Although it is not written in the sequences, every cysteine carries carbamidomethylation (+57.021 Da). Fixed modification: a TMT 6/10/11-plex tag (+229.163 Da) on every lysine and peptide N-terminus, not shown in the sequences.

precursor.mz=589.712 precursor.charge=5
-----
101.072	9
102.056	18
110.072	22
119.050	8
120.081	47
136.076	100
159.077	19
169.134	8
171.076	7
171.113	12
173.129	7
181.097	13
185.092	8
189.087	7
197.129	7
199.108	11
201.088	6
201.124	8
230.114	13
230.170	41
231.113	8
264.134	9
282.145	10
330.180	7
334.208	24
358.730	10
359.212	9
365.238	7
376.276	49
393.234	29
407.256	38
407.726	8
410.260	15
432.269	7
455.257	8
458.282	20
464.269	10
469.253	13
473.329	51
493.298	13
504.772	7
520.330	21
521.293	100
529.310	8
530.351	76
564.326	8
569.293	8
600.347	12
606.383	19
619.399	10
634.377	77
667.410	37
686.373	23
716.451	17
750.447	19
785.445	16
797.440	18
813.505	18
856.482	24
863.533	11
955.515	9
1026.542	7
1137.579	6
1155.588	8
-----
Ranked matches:
1. YQLYTGAEPTTSEFTVLM(+15.99)HGPK (99%)
Modified residues: oxidation on M18; Molecular formula: C128[13C]8H208N28[15N]2O40S; Calculated mass: 2943.5094 Da; Bond coverage: 14 of 21; Precursor neutral mass: 2943.524 Da; Order not fixed by the main ion series: T5-G6, P9-F14, T15-V16
Marked peaks: 101.072 (immonium Q) | 102.056 (immonium E) | 110.072 (immonium H) | 120.081 (immonium F) | 136.076 (immonium Y) | 159.077 (int. TG) | 171.076 (int. TS-H2O) | 171.113 (int. PT-CO) | 173.129 (int. TV-CO) | 181.097 (int. PT-H2O) | 189.087 (int. TS) | 199.108 (int. PT) | 201.088 (int. AE) | 201.124 (int. TV) | 230.114 (int. TGA) | 230.170 (whole tag) | 334.208 (y4^2) | 365.238 (a1) | 376.276 (y1) | 393.234 (b1) | 407.726 (y5^2) | 432.269 (y6-CH4SO^2) | 464.269 (y6^2) | 473.329 (y2) | 493.298 (a2) | 521.293 (b2) | 530.351 (y3) | 564.326 (y8^2) | 606.383 (a3) | 634.377 (b3) | 667.410 (y4) | 750.447 (y5-CH4SO) | 797.440 (b4) | 863.533 (y6-CH4SO) | 955.515 (b6) | 1026.542 (b7) | 1137.579 (b8-H2O) | 1155.588 (b8)

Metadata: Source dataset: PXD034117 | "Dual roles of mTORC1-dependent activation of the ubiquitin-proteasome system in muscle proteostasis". Sampled organism(s): Mus musculus. Sample details: material: skeletal muscle. The protease used was trypsin. MS/MS acquired on Q Exactive HF.